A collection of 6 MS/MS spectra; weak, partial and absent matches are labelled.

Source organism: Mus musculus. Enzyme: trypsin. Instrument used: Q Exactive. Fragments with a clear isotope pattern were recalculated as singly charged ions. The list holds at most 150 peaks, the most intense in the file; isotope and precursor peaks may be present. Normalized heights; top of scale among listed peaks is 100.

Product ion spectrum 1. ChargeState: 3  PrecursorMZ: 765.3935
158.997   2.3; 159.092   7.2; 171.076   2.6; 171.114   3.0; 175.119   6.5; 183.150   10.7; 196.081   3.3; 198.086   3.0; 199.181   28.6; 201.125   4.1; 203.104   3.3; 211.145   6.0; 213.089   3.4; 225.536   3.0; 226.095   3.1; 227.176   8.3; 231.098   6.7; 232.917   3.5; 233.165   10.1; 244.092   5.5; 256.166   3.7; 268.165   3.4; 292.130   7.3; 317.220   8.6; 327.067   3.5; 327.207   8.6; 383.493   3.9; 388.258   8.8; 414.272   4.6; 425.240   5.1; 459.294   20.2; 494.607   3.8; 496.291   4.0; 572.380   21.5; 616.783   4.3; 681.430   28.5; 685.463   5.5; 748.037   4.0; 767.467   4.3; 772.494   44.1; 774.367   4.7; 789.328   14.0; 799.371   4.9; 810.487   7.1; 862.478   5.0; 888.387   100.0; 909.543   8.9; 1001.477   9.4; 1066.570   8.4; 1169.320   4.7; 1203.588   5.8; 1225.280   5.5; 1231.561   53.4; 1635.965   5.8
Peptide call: VWSRDEDITEYQSILAAAVK (confidence 0.90)
Residues whose order the peaks leave open: V1-D7, T9-E10, Y11-Q12, A18-K20
Peaks accounted for: 317.220 is y3+; 388.258 is y4+; 459.294 is y5+; 572.380 is y6+; 685.463 is y7+; 772.494 is y8+; 888.387 is b7+; 1001.477 is b8+; 1231.561 is b10+; 171.114 is int. AV; 199.181 is int. IL-CO; 201.125 is int. SI; 203.104 is int. TE-CO; 213.089 is int. TE-H2O; 227.176 is int. IL; 231.098 is int. TE; 256.166 is int. LAA; 292.130 is int. YQ; 159.092 is immonium W

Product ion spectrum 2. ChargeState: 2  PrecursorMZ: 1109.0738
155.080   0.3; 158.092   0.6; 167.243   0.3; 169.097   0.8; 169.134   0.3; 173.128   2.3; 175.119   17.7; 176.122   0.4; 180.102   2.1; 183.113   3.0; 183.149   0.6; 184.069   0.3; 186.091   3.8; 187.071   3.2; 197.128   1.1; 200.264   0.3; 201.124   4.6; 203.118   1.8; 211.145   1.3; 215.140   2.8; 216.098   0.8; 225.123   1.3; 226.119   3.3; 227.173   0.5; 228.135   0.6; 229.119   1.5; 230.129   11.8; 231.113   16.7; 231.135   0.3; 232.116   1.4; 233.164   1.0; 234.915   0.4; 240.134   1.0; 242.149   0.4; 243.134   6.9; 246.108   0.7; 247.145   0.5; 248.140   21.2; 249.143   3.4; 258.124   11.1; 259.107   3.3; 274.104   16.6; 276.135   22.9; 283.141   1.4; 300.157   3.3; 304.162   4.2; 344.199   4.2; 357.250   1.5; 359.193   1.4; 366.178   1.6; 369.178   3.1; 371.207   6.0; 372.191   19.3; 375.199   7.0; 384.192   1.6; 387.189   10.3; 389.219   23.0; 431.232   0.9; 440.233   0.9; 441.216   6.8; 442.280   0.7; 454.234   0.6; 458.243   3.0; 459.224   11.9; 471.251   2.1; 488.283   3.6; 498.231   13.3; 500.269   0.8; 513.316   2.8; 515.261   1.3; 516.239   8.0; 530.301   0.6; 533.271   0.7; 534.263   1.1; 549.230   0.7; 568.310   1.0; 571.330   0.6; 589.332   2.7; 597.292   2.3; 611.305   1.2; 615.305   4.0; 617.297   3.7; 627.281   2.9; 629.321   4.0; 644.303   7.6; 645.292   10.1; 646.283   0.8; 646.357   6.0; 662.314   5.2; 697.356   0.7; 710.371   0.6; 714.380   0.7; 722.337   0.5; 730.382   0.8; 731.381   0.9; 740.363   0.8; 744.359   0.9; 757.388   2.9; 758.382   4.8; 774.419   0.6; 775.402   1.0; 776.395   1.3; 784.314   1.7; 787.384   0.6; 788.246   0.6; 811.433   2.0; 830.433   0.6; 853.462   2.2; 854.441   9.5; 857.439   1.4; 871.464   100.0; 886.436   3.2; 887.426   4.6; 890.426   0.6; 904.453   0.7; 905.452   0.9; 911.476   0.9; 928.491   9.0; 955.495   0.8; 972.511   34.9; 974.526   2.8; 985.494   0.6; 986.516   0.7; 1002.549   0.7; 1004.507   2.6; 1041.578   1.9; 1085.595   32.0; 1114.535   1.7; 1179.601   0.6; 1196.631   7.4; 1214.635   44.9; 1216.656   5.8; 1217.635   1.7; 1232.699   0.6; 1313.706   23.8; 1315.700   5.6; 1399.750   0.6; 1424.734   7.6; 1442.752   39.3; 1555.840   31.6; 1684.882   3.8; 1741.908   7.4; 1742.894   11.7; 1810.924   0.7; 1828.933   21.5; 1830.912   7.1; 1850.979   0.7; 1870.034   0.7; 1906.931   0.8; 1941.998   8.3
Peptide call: QFLSGELEVELTPQGTLAER (confidence 0.99)
Residues whose order the peaks leave open: Q1-F2
Peaks accounted for: 175.119 is y1+; 304.162 is y2+; 375.199 is y3+; 488.283 is y4+; 589.332 is y5+; 646.357 is y6+; 774.419 is y7+; 871.464 is y8+; 972.511 is y9+; 1085.595 is y10+; 1214.635 is y11+; 1313.706 is y12+; 1442.752 is y13+; 1555.840 is y14+; 1684.882 is y15+; 1741.908 is y16+; 1828.933 is y17+; 1941.998 is y18+; 276.135 is b2+; 389.219 is b3+; 533.271 is b5+; 662.314 is b6+; 775.402 is b7+; 158.092 is y1-NH3+; 629.321 is y6-NH3+; 854.441 is y8-NH3+; 1196.631 is y11-H2O+; 1424.734 is y13-H2O+; 1810.924 is y17-H2O+; 258.124 is b2-H2O+; 259.107 is b2-NH3+; 371.207 is b3-H2O+; 372.191 is b3-NH3+; 458.243 is b4-H2O+; 459.224 is b4-NH3+; 515.261 is b5-H2O+; 644.303 is b6-H2O+; 645.292 is b6-NH3+; 757.388 is b7-H2O+; 886.436 is b8-H2O+; 985.494 is b9-H2O+; 1114.535 is b10-H2O+; 248.140 is a2+; 173.128 is int. LS-CO; 183.113 is int. LS-H2O; 187.071 is int. GE; 197.128 is int. LT-H2O; 201.124 is int. LS; 215.140 is int. LT; 225.123 is int. EL-H2O; 226.119 is int. PQ; 229.119 is int. EV; 243.134 is int. EL; 274.104 is int. SGE; 283.141 is int. PQG; 300.157 is int. GEL; 387.189 is int. LSGE; 568.310 is int. PQGTLA; 176.122 is y1+ iso1; 249.143 is a2+ iso1

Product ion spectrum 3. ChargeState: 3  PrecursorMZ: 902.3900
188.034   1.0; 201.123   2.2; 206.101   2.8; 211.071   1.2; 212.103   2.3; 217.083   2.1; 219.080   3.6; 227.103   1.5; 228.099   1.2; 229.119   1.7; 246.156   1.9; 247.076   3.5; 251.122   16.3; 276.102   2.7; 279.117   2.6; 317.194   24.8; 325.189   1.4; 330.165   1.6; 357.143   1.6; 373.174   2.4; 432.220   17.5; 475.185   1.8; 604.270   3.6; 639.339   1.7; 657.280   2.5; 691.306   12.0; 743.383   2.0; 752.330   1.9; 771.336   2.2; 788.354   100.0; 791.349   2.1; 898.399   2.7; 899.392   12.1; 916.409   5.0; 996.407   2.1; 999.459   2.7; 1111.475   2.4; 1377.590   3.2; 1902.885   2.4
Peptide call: MFTSGIDLMDMASELM[Oxidation]QPSGDDAAR (confidence 0.50); or MFTSGIDLMDM[Oxidation]ASELMQPSGDDAAR (confidence 0.30); or MFTSGIDLM[Oxidation]DMASELMQPSGDDAAR (confidence 0.05)
Peaks accounted for under the best match: 246.156 is y2+; 317.194 is y3+; 432.220 is y4+; 604.270 is y6+; 691.306 is y7+; 788.354 is y8+; 916.409 is y9+; 279.117 is b2+; 752.330 is b7+; 1111.475 is b10+; 771.336 is y8-NH3+; 898.399 is y9-H2O+; 899.392 is y9-NH3+; 251.122 is a2+; 201.123 is int. ID-CO; 217.083 is int. SE; 219.080 is int. MD-CO; 229.119 is int. ID; 247.076 is int. MD; 276.102 is int. M[Oxidation]Q; 330.165 is int. SEL; 357.143 is int. PSGD; 373.174 is int. SGID; 475.185 is int. DLMD

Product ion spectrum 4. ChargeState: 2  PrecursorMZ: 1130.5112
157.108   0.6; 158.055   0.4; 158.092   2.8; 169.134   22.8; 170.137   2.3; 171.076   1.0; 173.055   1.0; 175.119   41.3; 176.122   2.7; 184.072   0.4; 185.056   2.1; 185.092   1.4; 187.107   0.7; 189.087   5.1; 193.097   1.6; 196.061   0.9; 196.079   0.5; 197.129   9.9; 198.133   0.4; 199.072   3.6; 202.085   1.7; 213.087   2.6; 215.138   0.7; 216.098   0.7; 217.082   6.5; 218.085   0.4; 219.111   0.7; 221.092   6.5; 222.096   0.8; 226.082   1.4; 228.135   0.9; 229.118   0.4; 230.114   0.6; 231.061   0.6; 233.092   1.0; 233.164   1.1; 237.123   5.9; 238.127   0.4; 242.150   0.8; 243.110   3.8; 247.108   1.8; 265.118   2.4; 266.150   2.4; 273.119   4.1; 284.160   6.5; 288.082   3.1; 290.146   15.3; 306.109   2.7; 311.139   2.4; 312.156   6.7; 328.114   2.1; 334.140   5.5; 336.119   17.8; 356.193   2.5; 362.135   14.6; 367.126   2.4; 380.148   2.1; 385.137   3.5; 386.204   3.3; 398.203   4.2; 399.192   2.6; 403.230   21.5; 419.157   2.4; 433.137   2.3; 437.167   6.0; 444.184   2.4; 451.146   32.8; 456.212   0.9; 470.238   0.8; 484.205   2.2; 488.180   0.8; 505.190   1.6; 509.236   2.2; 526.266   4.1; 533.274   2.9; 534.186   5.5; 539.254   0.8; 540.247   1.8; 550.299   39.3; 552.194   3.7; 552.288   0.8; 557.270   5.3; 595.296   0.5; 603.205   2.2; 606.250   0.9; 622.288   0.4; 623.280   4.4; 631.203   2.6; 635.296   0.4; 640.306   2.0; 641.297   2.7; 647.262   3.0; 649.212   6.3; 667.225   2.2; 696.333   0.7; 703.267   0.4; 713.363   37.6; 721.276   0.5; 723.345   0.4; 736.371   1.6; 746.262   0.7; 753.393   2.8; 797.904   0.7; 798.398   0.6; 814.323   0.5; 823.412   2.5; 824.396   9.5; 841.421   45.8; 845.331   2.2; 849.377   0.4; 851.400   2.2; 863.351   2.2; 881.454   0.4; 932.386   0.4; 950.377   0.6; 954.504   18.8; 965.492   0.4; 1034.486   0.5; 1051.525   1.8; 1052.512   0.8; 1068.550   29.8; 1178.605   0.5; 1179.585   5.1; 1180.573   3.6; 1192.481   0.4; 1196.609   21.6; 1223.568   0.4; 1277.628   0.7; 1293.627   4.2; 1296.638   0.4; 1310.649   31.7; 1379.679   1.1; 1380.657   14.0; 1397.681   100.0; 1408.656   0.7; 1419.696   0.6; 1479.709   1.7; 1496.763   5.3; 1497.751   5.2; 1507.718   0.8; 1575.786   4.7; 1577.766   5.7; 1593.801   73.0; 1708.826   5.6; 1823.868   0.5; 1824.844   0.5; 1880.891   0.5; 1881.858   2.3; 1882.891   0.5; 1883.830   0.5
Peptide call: DTYGDDPVSNQNIQYFLDR (confidence 0.99)
Residues whose order the peaks leave open: D1-T2
Peaks accounted for: 175.119 is y1+; 290.146 is y2+; 403.230 is y3+; 550.299 is y4+; 713.363 is y5+; 841.421 is y6+; 954.504 is y7+; 1068.550 is y8+; 1196.609 is y9+; 1310.649 is y10+; 1397.681 is y11+; 1496.763 is y12+; 1593.801 is y13+; 1708.826 is y14+; 1823.868 is y15+; 1880.891 is y16+; 217.082 is b2+; 380.148 is b3+; 437.167 is b4+; 552.194 is b5+; 667.225 is b6+; 863.351 is b8+; 950.377 is b9+; 1192.481 is b11+; 157.108 is y1-H2O+; 158.092 is y1-NH3+; 273.119 is y2-NH3+; 386.204 is y3-NH3+; 533.274 is y4-NH3+; 696.333 is y5-NH3+; 823.412 is y6-H2O+; 824.396 is y6-NH3+; 1051.525 is y8-NH3+; 1178.605 is y9-H2O+; 1179.585 is y9-NH3+; 1293.627 is y10-NH3+; 1379.679 is y11-H2O+; 1380.657 is y11-NH3+; 1575.786 is y13-H2O+; 199.072 is b2-H2O+; 362.135 is b3-H2O+; 419.157 is b4-H2O+; 534.186 is b5-H2O+; 649.212 is b6-H2O+; 746.262 is b7-H2O+; 845.331 is b8-H2O+; 189.087 is a2+; 169.134 is int. PV-CO; 173.055 is int. GD; 184.072 is int. SN-H2O; 185.092 is int. DP-CO; 187.107 is int. VS; 193.097 is int. YG-CO; 197.129 is int. PV; 202.085 is int. SN; 213.087 is int. DP; 221.092 is int. YG; 228.135 is int. NI; 229.118 is int. LD; 231.061 is int. DD; 237.123 is int. TY-CO; 242.150 is int. IQ; 243.110 is int. NQ; 247.108 is int. TY-H2O; 265.118 is int. TY; 266.150 is int. PVS-H2O; 284.160 is int. PVS; 288.082 is int. GDD; 311.139 is int. YF; 312.156 is int. DPV; 328.114 is int. DDP; 336.119 is int. YGD; 356.193 is int. QNI; 385.137 is int. GDDP; 398.203 is int. PVSN; 444.184 is int. SNQN; 451.146 is int. YGDD; 470.238 is int. NQNI; 526.266 is int. PVSNQ; 539.254 is int. YFLD; 640.306 is int. PVSNQN; 170.137 is int. PV-CO iso1; 176.122 is y1+ iso1; 198.133 is int. PV iso1; 218.085 is b2+ iso1; 222.096 is int. YG iso1; 238.127 is int. TY-CO iso1

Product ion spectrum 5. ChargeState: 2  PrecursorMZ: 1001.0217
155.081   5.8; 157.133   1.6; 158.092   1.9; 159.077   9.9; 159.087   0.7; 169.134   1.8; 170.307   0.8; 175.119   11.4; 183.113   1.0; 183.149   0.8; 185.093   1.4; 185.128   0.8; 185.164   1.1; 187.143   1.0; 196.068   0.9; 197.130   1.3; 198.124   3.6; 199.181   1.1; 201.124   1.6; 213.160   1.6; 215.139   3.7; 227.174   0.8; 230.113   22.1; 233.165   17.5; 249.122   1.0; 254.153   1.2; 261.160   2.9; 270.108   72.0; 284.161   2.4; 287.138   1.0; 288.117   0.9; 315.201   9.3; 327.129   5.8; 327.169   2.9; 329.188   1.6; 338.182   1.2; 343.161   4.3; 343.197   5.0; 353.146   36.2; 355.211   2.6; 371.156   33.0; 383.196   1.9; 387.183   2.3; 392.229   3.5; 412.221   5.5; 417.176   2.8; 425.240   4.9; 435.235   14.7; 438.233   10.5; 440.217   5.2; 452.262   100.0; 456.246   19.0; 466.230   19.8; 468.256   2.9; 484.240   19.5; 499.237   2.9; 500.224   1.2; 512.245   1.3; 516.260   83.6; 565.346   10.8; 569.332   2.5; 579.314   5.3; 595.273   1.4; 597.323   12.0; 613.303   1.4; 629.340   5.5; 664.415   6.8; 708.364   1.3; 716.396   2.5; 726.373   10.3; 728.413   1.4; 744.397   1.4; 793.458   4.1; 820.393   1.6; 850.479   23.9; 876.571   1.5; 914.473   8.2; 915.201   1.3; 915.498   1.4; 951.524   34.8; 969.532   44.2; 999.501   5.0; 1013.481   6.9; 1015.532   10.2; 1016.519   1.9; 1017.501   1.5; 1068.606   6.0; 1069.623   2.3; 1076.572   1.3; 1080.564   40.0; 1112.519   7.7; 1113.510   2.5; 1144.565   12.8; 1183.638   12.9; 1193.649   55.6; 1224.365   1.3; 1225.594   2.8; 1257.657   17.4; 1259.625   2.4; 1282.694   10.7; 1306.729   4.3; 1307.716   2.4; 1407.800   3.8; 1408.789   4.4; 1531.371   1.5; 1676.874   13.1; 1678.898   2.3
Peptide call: IFPGDTILETGEVIPPM[Oxidation]R (confidence 0.99)
Residues whose order the peaks leave open: I1-F2, P3-I7, G11-E12, P15-M17
Peaks accounted for: 175.119 is y1+; 516.260 is y4+; 629.340 is y5+; 728.413 is y6+; 914.473 is y8+; 1015.532 is y9+; 1144.565 is y10+; 1257.657 is y11+; 261.160 is b2+; 744.397 is b7+; 158.092 is y1-NH3+; 355.211 is y3-CH4SO+; 452.262 is y4-CH4SO+; 499.237 is y4-NH3+; 565.346 is y5-CH4SO+; 664.415 is y6-CH4SO+; 793.458 is y7-CH4SO+; 850.479 is y8-CH4SO+; 951.524 is y9-CH4SO+; 1080.564 is y10-CH4SO+; 1193.649 is y11-CH4SO+; 1306.729 is y12-CH4SO+; 1676.874 is y16-CH4SO+; 512.245 is b5-H2O+; 613.303 is b6-H2O+; 726.373 is b7-H2O+; 233.165 is a2+; 716.396 is a7+

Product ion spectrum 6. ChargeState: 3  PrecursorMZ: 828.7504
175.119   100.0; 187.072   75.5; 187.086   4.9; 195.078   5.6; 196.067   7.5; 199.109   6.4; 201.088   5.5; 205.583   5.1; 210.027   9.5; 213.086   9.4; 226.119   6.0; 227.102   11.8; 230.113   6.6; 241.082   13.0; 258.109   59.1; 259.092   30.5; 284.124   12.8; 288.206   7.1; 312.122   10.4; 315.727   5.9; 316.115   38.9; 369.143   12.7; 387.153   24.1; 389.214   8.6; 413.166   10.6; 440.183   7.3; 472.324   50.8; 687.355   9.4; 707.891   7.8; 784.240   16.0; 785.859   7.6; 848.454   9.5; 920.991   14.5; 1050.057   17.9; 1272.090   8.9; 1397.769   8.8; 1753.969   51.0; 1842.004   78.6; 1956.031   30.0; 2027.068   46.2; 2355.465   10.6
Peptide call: AGEEAADSPELPRDVVNVVFVDR (confidence 0.90)
Residues whose order the peaks leave open: A1-E3, P9-L11, P12-V16, N17-F20, V21-D22
Peaks accounted for: 175.119 is y1+; 389.214 is y3+; 848.454 is y7+; 707.891 is y12++; 1753.969 is y15+; 920.991 is y16++; 1956.031 is y17+; 2027.068 is y18+; 258.109 is b3+; 387.153 is b4+; 1397.769 is y12-NH3+; 369.143 is b4-H2O+; 440.183 is b5-H2O+; 230.113 is a3+; 187.072 is int. GE; 199.109 is int. PE-CO; 201.088 is int. EA; 227.102 is int. PE; 241.082 is int. EE-H2O; 259.092 is int. EE; 316.115 is int. GEE